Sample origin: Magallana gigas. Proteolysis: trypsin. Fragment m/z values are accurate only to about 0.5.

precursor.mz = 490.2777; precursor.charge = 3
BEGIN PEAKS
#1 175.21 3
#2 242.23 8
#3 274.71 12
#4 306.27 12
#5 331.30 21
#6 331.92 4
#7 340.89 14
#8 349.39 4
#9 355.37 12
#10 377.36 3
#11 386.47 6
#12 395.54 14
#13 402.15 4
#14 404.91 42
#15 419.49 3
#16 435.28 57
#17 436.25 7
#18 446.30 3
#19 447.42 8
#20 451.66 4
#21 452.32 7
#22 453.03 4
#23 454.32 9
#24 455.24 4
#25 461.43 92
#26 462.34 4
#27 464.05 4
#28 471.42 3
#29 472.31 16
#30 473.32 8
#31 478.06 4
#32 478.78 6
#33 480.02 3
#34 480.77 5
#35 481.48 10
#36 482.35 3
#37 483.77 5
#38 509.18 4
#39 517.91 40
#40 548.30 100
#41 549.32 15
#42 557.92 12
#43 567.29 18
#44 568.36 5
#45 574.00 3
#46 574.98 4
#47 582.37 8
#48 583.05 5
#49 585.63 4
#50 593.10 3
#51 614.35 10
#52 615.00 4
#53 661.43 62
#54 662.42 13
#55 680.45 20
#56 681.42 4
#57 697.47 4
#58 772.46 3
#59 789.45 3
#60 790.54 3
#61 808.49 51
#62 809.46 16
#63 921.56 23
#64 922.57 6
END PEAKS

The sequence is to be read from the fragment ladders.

Neutral mass 1467.811 Da (precursor m/z 490.2777, 3+).

y series, C-terminal end first, starting from the mass of water plus a proton (19.018):
y1 175.21: +156.19 = R
y2 306.27: +131.06 = M
y3 435.28: +129.01 = E
y4 548.30: +113.02 = L/I
y5 661.43: +113.13 = L/I
y6 789.45: +128.02 = K/Q
Gap between the last y ion and the whole peptide (MH+): 679.37 = residues not identified by this step

Stepping through the b ions from the N-terminus, beginning from a proton (1.007):
b2 242.23: +241.22 = a gap, perhaps K/Q + L/I
b3 355.37: +113.14 = L/I
b5 567.29: +211.92 = a gap, perhaps D + P, or L/I + V
b6 680.45: +113.16 = L/I
b7 808.49: +128.04 = K/Q
b8 921.56: +113.07 = L/I

What the steps support is <241.22>L<211.92>L(K/Q)LLEMR; they leave the rest open. L stands for leucine or isoleucine, which have the same mass.

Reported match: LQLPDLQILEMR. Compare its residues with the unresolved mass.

241.22: LQ, 241.143 by calculation
211.92: PD, 212.080 by calculation
Total: 1467.812 Da calculated, 1467.811 Da from the precursor.

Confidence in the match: firm
Fragment matches: 175.21 = y1, 306.27 = y2, 435.28 = y3, 548.30 = y4, 274.71 = y4²⁺, 661.43 = y5, 331.30 = y5²⁺, 789.45 = y6, 395.54 = y6²⁺, 557.92 = y9²⁺, 614.35 = y10²⁺, 242.23 = b2, 355.37 = b3, 567.29 = b5, 680.45 = b6, 340.89 = b6²⁺, 808.49 = b7, 404.91 = b7²⁺, 921.56 = b8, 461.43 = b8²⁺, 517.91 = b9²⁺, 582.37 = b10²⁺, 772.46 = y6-NH3, 790.54 = b7-H2O, 436.25 = y3 13C, 568.36 = b5 13C, 662.42 = y5 13C, 681.42 = b6 13C, 809.46 = b7 13C, 922.57 = b8 13C